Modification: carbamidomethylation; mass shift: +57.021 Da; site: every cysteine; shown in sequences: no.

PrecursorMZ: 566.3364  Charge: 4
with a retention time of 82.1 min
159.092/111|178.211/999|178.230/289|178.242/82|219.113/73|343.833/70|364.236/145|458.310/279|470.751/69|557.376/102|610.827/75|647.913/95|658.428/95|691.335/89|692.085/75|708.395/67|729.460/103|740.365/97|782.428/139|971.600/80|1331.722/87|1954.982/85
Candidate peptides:
1. LLHPPSHWPLIK(gg)ATVGLIR, probability 90%
Molecular formula: C107H172N30O24
Precursor error: +0.2 ppm
Intensity explained: 35%
Cleavages seen: 8 of 18
Protein: Catenin beta-1 (CTNNB1, P35222)
Residues: 497-515
Protein's organism: Homo sapiens
Precursor neutral mass: 2261.316 Da
Order not fixed by the main ion series: L1-H3, P4-H7, P9-I11, G16-R19
Interpreted peaks:
m/z 159.092: immonium W
m/z 364.236: b(3)+
m/z 458.310: y(4)+
m/z 557.376: y(5)+
m/z 647.913: y(11)++
m/z 658.428: y(6)+
m/z 729.460: y(7)+
m/z 782.428: b(7)+
m/z 971.600: y(8)+

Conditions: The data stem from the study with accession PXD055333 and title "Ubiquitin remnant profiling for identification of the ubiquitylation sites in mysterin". The biological source of the sample is Homo sapiens. The sample: strain: HEK293T; material: cells; genotype: mysterin RZ finger mutant (H4509A) overexpression; extract: K-ε-GG ubiquitin remnant peptide enrichment. The digesting enzyme was trypsin. Which instrument and fragmentation? Orbitrap Fusion Lumos and HCD.